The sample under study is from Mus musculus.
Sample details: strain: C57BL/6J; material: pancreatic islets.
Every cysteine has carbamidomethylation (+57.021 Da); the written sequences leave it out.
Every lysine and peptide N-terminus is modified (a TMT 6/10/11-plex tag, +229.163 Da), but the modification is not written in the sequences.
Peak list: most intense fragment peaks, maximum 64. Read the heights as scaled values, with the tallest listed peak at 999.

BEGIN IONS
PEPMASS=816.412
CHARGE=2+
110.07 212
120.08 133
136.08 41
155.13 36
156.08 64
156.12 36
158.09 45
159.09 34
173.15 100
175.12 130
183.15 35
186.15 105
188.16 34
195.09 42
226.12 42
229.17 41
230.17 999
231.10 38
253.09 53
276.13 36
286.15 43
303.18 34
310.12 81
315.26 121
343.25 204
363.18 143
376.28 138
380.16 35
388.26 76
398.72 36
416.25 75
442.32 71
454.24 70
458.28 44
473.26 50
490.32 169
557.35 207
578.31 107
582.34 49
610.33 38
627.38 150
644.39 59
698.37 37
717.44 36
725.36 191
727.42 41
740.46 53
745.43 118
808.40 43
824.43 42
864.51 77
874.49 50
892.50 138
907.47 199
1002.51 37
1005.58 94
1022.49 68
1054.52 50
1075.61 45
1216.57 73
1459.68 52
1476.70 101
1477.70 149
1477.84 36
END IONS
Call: WGHN(+0.98)VTEFQQR, confident
Modifications: deamidation on N4
Elemental formula: C70[13C]4H107N20[15N]O21
Monoisotopic mass: 1630.8055 Da
Bonds covered: 7 of 10
Measured neutral mass: 1630.809 Da
Residues the ladder does not order: G2-H3, T6-E7, F8-Q9
Assigned peaks: 110.07 (imm. H), 120.08 (imm. F), 158.09 (y1-NH3+), 159.09 (imm. W), 175.12 (y1+), 230.17 (tag ion), 286.15 (y2-NH3+), 303.18 (y2+), 310.12 (int. GHN(+0.98)), 388.26 (a1+), 416.25 (b1+), 454.24 (y7++), 578.31 (y4+), 582.34 (a3+), 610.33 (b3+), 725.36 (b4+), 808.40 (y6+), 824.43 (b5+), 907.47 (y7+), 1022.49 (y8+), 1054.52 (b7+), 1216.57 (y10+)